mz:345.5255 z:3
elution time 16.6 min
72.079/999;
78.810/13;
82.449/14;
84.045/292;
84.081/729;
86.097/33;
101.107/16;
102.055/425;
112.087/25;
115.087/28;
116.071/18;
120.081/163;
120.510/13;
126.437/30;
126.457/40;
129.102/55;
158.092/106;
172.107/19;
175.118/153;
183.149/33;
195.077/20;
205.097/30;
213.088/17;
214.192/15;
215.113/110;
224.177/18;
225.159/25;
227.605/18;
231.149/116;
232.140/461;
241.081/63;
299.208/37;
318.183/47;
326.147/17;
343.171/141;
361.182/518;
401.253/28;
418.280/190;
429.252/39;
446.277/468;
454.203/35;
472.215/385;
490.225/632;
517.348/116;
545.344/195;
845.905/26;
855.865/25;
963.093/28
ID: KLGFVEEGR (prob. 99%)
Mods: none | Elemental formula: C46H75N13O14 | Explained intensity: 91% | Backbone bonds with an ion: 6 of 8 | Protein match: N-acetyltransferase domain-containing protein (SMACR_02751, A0A8S8ZFQ5) | Residues: 195-203 | Organism: Sordaria macrospora | Neutral mass: 1033.555 Da | Stretches of unproven order: K1-G3
Marked peaks: y_1 +R at 175.118, y_2 +G at 232.140, y_3 +E at 361.182, y_4 +E at 490.225, b_3 +KLG at 299.208, b_4 +F at 446.277, b_5 +V at 545.344, y_1-NH3 at 158.092, y_2-NH3 at 215.113, y_3-H2O at 343.171, y_4-H2O at 472.215, b_2-H2O at 224.177, b_2-NH3 at 225.159, b_4-NH3 at 429.252, a_1 at 101.107, a_2 at 214.192, a_4 at 418.280, a_5 at 517.348, int. GF at 205.097, int. LGF at 318.183, V immonium at 72.079, E-H2O immonium at 84.045, K-NH3 immonium at 84.081, L/I immonium at 86.097, E immonium at 102.055, R-NH3 immonium at 112.087, F immonium at 120.081

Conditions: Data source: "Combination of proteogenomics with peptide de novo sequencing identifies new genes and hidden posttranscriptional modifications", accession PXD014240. Derived from Sordaria macrospora. Conditions of this sample: strain: R19027 (wild type); genotype: wild type; genome: PRJNA391581; material: mycelium; time: 7 days; medium: BMM liquid medium; method: trypsin digestion, pH 8. Proteins were digested with trypsin.